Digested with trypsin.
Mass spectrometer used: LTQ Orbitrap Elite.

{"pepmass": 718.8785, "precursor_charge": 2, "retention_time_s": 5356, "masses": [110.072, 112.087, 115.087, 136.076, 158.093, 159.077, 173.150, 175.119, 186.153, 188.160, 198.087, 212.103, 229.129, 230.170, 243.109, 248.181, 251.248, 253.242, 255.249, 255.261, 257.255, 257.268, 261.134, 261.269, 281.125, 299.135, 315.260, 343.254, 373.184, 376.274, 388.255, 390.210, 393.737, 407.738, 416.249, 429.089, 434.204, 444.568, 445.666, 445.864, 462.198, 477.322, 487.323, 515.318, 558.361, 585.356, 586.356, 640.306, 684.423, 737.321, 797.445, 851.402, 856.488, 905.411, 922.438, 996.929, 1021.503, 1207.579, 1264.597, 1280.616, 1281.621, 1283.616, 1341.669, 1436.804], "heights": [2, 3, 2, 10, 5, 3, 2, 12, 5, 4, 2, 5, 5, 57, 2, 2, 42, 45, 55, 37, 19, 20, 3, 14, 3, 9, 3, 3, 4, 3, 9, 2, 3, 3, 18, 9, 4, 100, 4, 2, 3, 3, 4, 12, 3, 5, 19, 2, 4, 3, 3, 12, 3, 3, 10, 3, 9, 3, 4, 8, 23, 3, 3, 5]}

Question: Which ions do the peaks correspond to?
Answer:
* 175.12 = y1
* 390.21 = y4
* 640.31 = y6
* 851.40 = y8
* 922.44 = y9
* 1021.50 = y10
* 416.25 = b1
* 515.32 = b2
* 586.36 = b3
* 797.45 = b5
* 158.09 = y1-NH3
* 229.13 = y2-NH3
* 373.18 = y4-NH3
* 737.32 = y7-NH3
* 905.41 = y9-NH3
* 388.26 = a1
* 487.32 = a2
* 558.36 = a3
* 281.13 = int(PNS-H2O)
* 299.14 = int(PNS)
* 462.20 = int(PNSY)
* 112.09 = imm(R-NH3)
* 136.08 = imm(Y)
* 230.17 = whole tag

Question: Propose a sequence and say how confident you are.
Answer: [+229.1629]-WVAPNSYGSAR (99%)

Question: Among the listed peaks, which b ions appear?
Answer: b1, b2, b3 and b5.

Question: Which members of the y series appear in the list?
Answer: y1, y4, y6, y8, y9 and y10.

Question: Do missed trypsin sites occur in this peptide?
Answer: Zero missed sites.